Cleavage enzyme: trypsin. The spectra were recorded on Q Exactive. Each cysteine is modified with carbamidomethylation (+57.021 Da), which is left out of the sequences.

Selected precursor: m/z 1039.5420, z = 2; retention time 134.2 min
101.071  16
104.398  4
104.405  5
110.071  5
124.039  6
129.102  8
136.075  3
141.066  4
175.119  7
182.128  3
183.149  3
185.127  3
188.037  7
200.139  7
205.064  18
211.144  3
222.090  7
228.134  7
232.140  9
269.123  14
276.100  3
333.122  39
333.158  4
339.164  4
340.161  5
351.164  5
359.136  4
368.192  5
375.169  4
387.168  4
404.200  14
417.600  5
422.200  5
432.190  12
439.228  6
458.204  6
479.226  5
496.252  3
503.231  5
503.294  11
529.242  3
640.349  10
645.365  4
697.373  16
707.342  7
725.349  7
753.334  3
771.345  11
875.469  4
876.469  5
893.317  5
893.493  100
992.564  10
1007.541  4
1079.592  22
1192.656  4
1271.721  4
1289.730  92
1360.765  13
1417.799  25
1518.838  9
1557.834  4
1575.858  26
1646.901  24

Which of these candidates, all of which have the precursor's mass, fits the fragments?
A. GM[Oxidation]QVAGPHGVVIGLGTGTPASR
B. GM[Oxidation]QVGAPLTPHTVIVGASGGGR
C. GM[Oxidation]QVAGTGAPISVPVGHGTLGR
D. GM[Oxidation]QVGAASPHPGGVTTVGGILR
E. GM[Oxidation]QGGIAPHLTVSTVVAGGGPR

GM[Oxidation]QVAGTGAPISVPVGHGTLGR, listed as C. b and y ion matches: 8 for A, 7 for B, 19 for C, 7 for D and 4 for E.

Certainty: 99%
Matched peaks: 101.071 immonium Q, 110.071 immonium H, 141.066 b2-CH4SO, 175.119 y1, 183.149 internal PI-CO, 200.139 internal QV-CO, 205.064 b2, 211.144 internal PI, 228.134 internal QV, 232.140 y2, 269.123 b3-CH4SO, 276.100 internal M[Oxidation]Q, 333.122 b3, 368.192 b4-CH4SO, 375.169 internal M[Oxidation]QV, 432.190 b4, 439.228 b5-CH4SO, 496.252 b6-CH4SO, 503.231 b5, 503.294 y5, 640.349 y6, 645.365 y13^2+, 697.373 y7, 771.345 b9-H2O, 876.469 y9-NH3, 893.493 y9, 992.564 y10, 1007.541 prec-CH4SO^2+, 1079.592 y11, 1271.721 y13-H2O, 1289.730 y13, 1360.765 y14, 1417.799 y15, 1518.838 y16, 1557.834 y17-H2O, 1575.858 y17, 1646.901 y18